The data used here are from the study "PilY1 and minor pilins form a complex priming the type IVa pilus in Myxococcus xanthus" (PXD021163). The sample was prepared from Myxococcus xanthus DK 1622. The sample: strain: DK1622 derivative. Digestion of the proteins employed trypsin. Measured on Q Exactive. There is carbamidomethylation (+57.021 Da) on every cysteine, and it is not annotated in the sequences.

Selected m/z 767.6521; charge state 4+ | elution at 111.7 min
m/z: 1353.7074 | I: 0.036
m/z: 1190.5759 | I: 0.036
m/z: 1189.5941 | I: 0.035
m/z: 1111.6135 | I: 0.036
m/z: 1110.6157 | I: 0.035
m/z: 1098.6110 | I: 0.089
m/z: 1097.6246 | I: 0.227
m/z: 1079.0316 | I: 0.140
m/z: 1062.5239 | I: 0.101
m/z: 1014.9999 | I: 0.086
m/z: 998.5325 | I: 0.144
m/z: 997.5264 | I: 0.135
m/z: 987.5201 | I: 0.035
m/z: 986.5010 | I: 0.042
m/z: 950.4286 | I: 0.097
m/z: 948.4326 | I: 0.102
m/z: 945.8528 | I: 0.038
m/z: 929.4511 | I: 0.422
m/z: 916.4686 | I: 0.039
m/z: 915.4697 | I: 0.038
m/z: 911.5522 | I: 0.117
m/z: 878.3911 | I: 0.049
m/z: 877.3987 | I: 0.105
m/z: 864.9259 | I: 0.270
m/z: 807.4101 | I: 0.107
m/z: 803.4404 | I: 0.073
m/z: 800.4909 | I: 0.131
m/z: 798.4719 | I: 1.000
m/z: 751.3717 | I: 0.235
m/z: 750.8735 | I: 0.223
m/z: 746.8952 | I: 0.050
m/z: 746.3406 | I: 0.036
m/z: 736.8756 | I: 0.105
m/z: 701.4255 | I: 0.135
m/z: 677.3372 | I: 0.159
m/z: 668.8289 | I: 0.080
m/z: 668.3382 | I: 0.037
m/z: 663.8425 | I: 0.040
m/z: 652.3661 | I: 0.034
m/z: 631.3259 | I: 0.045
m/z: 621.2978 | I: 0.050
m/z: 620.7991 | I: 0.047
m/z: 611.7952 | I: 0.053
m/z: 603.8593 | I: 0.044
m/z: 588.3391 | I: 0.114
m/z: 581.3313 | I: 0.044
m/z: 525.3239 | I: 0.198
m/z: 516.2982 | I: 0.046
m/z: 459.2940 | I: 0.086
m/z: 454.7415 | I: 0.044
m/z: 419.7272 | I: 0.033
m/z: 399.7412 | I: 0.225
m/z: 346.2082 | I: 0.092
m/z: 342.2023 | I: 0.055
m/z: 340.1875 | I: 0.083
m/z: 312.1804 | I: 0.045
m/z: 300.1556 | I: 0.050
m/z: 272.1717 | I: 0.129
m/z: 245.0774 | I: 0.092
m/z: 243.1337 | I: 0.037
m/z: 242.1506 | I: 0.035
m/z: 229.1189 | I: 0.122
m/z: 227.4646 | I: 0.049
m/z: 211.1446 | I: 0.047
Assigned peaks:
y3 +QAK 346.2082
y4 +L 459.2940
y5 +E 588.3391
y6 +I 701.4255
y7 +P 798.4719
y7 2+ 399.7412
y8 +I 911.5522
y10 +GE 1097.6246
b12 2+ 620.7991
b13 2+ +L 677.3372
b14 2+ +F 750.8735
b15 2+ +L 807.4101
b16 2+ +D 864.9259
b17 2+ +E 929.4511
b20 2+ +LGE 1079.0316
y6-H2O 2+ 342.2023
b6-H2O 668.3382
b12-H2O 2+ 611.7952
b13-NH3 2+ 668.8289
int. IP 211.1446
int. LD 229.1189
int. LQ 242.1506
int. EL 243.1337
int. DE 245.0774
int. ELG 300.1556
int. EIP 340.1875
int. PIELQ 581.3313
int. PIELQA 652.3661
b12 2+ 13C 621.2978
b14 2+ 13C 751.3717
Sequence: RPGVFEMAHGGTLFLDELGEIPIELQAK
Est. probability: 0.90
Other contenders: none
Chemical formula: C139H219N35O41S; Calculated monoisotopic mass: 3066.5848 Da; Backbone bonds with an ion: 13 of 27; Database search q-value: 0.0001; Species: Myxococcus xanthus; Observed mass: 3066.579 Da; Order not shown by the fragments: R1-T12, G19-E20, Q26-K28